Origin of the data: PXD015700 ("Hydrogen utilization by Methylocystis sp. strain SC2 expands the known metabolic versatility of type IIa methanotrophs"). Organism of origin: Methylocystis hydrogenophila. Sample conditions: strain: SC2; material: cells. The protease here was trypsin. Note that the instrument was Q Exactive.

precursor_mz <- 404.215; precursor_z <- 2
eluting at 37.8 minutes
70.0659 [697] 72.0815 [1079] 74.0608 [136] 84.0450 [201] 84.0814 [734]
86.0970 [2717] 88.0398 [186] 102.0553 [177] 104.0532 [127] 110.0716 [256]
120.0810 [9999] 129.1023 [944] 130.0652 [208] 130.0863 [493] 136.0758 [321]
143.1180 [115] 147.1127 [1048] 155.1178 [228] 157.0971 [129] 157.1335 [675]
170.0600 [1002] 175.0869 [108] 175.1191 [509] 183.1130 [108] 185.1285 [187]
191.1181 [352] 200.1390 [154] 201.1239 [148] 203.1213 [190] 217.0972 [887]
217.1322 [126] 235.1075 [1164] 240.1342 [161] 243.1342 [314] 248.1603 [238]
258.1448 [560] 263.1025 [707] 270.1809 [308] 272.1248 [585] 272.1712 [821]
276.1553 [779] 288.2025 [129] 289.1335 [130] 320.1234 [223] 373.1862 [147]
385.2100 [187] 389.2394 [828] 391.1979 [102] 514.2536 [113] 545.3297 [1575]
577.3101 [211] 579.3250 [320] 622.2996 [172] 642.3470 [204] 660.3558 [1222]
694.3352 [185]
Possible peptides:
#1 FDGVLEK - confident, 99%
Mods: none
Elemental formula: C37H58N8O12
Calculated mass: 806.4174 Da
Backbone bonds with an ion: 6 of 6
Source protein: Arginine biosynthesis bifunctional protein ArgJ (argJ, A0A9W6GSB4)
Neutral mass: 806.415 Da
Identified fragments:
147.1127  y1
276.1553  y2
389.2394  y3
545.3297  y5
660.3558  y6
263.1025  b2
320.1234  b3
129.1023  y1-H2O
130.0863  y1-NH3
258.1448  y2-H2O
642.3470  y6-H2O
235.1075  a2
157.0971  internal GV
243.1342  internal LE
270.1809  internal GVL
272.1248  internal DGV
385.2100  internal DGVL
72.0815  imm. V
84.0450  imm. E-H2O
84.0814  imm. K-NH3
86.0970  imm. L/I
88.0398  imm. D
102.0553  imm. E
120.0810  imm. F